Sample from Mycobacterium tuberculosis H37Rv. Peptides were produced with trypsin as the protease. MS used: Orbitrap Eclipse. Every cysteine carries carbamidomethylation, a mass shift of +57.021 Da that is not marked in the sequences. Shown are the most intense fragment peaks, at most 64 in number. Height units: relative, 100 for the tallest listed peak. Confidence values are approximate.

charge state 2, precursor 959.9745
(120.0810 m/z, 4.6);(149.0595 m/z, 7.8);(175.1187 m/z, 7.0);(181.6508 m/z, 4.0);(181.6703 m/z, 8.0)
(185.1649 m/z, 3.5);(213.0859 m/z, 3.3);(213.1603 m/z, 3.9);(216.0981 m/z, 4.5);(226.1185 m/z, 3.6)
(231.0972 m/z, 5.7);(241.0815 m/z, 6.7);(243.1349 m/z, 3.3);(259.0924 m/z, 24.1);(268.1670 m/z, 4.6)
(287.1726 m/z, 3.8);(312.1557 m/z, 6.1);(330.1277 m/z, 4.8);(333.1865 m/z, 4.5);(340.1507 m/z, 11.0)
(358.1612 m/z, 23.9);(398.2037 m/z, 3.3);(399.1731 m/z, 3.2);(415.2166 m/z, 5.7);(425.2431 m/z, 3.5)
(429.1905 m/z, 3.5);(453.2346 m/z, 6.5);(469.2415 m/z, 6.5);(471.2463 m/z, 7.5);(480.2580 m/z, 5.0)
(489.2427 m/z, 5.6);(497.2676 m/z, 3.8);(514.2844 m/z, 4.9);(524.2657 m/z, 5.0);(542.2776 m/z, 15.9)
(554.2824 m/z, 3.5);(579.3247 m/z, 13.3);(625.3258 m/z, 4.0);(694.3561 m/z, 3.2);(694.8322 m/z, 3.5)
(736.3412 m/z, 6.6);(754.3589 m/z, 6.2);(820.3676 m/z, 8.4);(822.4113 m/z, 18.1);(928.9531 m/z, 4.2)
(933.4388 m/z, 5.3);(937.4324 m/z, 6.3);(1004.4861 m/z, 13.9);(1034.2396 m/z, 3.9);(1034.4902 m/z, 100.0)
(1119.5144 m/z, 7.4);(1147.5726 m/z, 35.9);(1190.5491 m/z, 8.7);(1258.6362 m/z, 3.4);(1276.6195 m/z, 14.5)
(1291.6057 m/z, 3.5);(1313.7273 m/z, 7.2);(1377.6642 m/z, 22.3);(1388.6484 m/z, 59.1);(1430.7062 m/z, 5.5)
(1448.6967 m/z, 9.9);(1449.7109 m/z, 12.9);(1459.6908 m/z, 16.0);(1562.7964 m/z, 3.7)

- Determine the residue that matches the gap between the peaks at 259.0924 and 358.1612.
  Gap 99.0688: valine (V), residue mass 99.0684.

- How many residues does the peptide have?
  It has 17 residues.

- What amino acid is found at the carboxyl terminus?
  R (arginine).

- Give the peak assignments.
  175.1187,y1
333.1865,y3
480.2580,y4
579.3247,y5
694.3561,y6
822.4113,y7
937.4324,y8
1034.4902,y9
1147.5726,y10
1276.6195,y11
1377.6642,y12
1448.6967,y13
259.0924,b2
358.1612,b3
471.2463,b4
542.2776,b5
1430.7062,y13-H2O
241.0815,b2-H2O
340.1507,b3-H2O
453.2346,b4-H2O
524.2657,b5-H2O
625.3258,b6-H2O
754.3589,b7-H2O
231.0972,a2
514.2844,a5
185.1649,int VL-CO
213.0859,int PD
213.1603,int VL
243.1349,int EL
415.2166,int LATE
120.0810,imm(F)
1449.7109,y13 isotope

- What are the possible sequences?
  EEVLATELPDQDVFASR
Assignment confidence: very strong, 99%
Alternative assignments: none
Likely interfering peptide: AGSVM(ox)APTADALYDFYGR [z=2] - b3 216.0981, y6 820.3676, y8 1004.4861, y9 1119.5144, y10 1190.5491, y12 1388.6484, y13 1459.6908